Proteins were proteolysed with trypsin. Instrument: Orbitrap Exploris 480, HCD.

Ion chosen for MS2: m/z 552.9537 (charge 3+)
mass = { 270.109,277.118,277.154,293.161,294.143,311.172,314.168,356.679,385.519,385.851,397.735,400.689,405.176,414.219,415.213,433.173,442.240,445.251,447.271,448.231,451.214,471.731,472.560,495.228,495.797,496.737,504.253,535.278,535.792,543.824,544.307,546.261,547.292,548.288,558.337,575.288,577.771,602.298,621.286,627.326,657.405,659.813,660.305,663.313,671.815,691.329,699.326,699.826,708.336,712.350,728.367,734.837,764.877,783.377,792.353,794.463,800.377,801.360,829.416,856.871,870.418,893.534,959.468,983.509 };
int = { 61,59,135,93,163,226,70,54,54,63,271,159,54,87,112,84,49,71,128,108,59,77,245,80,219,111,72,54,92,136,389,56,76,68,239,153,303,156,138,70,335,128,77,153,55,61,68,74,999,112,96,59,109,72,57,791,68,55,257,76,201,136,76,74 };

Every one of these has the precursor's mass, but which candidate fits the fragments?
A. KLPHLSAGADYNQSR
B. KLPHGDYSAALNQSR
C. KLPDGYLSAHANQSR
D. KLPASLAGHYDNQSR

KLPDGYLSAHANQSR, listed as C.

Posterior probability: 0.99
Peak assignments:
504.25 → y4
575.29 → y5
712.35 → y6
356.68 → y6^2
783.38 → y7
870.42 → y8
983.51 → y9
602.30 → y11^2
659.81 → y12^2
708.34 → y13^2
472.56 → y13^3
764.88 → y14^2
699.33 → y13-H2O^2
699.83 → y13-NH3^2
270.11 → internal-PDG
433.17 → internal-PDGY
Probable second peptide in the scan: NPVHVLQAAR/2 at m/z 552.82, with b3 311.17, y4 445.25, b4 448.23, y5 558.34, y6 657.41, y7 794.46, y8 893.53